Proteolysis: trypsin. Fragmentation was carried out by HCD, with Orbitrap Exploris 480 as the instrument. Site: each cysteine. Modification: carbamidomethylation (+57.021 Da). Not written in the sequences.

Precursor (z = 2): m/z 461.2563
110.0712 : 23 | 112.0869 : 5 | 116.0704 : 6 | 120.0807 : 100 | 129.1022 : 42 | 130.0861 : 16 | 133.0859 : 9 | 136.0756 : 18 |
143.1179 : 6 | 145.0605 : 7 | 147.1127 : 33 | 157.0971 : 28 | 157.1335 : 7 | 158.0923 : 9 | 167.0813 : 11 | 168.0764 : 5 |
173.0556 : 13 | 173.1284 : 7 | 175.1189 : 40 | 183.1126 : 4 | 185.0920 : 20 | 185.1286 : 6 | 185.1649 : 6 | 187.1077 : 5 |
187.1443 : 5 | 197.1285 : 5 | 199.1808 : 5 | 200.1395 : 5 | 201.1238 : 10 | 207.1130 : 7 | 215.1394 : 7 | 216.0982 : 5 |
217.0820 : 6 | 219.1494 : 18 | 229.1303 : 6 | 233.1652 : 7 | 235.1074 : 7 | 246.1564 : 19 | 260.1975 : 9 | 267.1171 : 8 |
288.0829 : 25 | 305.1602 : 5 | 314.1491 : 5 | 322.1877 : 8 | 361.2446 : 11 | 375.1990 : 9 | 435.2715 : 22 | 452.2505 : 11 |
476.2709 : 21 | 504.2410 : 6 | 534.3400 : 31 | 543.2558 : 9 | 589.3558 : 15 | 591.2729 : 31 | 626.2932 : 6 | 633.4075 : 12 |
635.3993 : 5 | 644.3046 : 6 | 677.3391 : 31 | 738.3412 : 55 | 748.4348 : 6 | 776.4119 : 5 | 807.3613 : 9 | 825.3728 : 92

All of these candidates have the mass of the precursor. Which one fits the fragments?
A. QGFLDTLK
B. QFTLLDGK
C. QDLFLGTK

A; QGFLDTLK.

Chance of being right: 99%
Peak annotations: y1 = 147.11, y2 = 260.20, y3 = 361.24, y4 = 476.27, y5 = 589.36, y1-H2O = 129.10, y1-NH3 = 130.09, y7-NH3 = 776.41, b2-H2O = 168.08, b5-H2O = 543.26, b6-H2O = 644.30, a2 = 158.09, a3 = 305.16, parent-H2O²⁺ = 452.25, immonium F = 120.08